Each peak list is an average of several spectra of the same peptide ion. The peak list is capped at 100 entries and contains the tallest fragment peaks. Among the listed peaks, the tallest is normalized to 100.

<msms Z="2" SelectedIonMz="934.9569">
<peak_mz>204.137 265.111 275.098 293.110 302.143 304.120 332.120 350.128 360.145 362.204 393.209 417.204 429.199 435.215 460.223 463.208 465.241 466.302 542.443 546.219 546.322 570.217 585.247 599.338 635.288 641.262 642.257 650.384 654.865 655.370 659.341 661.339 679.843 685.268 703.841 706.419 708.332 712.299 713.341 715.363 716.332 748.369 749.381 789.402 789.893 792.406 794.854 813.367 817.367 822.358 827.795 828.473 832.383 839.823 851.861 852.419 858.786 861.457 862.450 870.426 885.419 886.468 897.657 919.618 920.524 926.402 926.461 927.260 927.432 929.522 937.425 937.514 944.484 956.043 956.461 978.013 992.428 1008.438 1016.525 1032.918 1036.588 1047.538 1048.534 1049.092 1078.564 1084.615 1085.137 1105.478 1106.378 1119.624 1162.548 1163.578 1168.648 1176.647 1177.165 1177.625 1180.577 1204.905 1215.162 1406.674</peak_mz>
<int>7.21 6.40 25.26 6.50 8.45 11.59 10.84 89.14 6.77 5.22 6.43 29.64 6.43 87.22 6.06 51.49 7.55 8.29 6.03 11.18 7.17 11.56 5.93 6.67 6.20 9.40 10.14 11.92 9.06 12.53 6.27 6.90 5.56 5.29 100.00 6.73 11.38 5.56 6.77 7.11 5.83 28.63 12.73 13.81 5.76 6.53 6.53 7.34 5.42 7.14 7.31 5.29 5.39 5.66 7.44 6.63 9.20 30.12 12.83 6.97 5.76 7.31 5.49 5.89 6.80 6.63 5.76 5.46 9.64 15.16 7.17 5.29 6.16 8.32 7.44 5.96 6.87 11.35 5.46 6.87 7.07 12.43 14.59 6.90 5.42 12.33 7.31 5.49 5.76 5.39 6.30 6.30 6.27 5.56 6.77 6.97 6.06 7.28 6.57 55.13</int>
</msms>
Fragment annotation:
y2 204.14
a2 265.11
b2-H2O 275.10
b2 293.11
b3-H2O 332.12
b3 350.13
internal PFD 360.15
a4 435.22
b4 463.21
y6 546.32
y7 661.34
y13²⁺ 703.84
y8 748.37
y8 isotope 749.38
b7 822.36
y9 861.46
y9 isotope 862.45
y16²⁺ 870.43
b8 1008.44
y10 1047.54
y10 isotope 1048.53
y11 1162.55
y13 1406.67
Leading candidate: EYGIPFDWLSDSGVVGK
Probability: 99%
Lower-ranked matches: none
Modifications: none | Elemental formula: C87H125N19O27 | Calculated monoisotopic mass: 1867.8992 Da | Order not fixed by the main ion series: P5-F6, S12-V15, G16-K17

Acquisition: The sample analysed here came from Zea mays. Frag. method: CID.